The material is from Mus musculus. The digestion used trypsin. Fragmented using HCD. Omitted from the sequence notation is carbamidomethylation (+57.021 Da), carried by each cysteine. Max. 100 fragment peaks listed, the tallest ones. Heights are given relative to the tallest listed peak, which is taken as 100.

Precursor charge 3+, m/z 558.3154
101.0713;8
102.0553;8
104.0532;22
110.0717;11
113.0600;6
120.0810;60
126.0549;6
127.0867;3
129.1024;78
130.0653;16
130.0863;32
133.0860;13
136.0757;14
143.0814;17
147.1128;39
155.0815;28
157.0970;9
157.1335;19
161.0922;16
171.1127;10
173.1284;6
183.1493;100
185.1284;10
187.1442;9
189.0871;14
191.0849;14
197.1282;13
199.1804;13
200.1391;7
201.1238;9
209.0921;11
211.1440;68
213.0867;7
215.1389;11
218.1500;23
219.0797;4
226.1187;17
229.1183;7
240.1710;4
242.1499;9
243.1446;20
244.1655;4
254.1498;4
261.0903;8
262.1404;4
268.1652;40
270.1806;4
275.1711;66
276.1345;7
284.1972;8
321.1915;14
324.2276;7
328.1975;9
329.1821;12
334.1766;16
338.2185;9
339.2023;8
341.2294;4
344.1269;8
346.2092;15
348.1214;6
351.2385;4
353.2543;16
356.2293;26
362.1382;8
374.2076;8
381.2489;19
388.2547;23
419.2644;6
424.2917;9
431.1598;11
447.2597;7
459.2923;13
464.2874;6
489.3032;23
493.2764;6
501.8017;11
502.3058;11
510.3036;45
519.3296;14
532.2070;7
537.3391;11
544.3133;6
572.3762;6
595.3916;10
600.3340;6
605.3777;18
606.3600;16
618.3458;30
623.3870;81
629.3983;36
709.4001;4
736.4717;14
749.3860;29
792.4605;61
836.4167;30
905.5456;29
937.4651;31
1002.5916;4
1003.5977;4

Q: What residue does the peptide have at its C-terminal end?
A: Lysine, symbol K.

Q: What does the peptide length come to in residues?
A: 16 residues long.

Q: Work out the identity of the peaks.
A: 147.1128 y1, 218.1500 y2, 275.1711 y3, 388.2547 y4, 489.3032 y5, 618.3458 y6, 749.3860 y7, 836.4167 y8, 937.4651 y9, 243.1446 b2, 356.2293 b3, 510.3036 b5, 623.3870 b6, 736.4717 b7, 419.2644 b8 2+, 129.1024 y1-H2O, 130.0863 y1-NH3, 200.1391 y2-H2O, 201.1238 y2-NH3, 600.3340 y6-H2O, 226.1187 b2-NH3, 338.2185 b3-H2O, 339.2023 b3-NH3, 493.2764 b5-NH3, 605.3777 b6-H2O, 606.3600 b6-NH3, 595.3916 a6, 242.1499 internal-IGA, 268.1652 internal-LPG, 284.1972 internal-GLI, 344.1269 internal-MET-H2O, 348.1214 internal-SME, 362.1382 internal-MET, 381.2489 internal-LPGL, 102.0553 imm E, 104.0532 imm M

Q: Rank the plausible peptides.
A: NKLPGLITSMETIGAK
Confidence in the match: near certain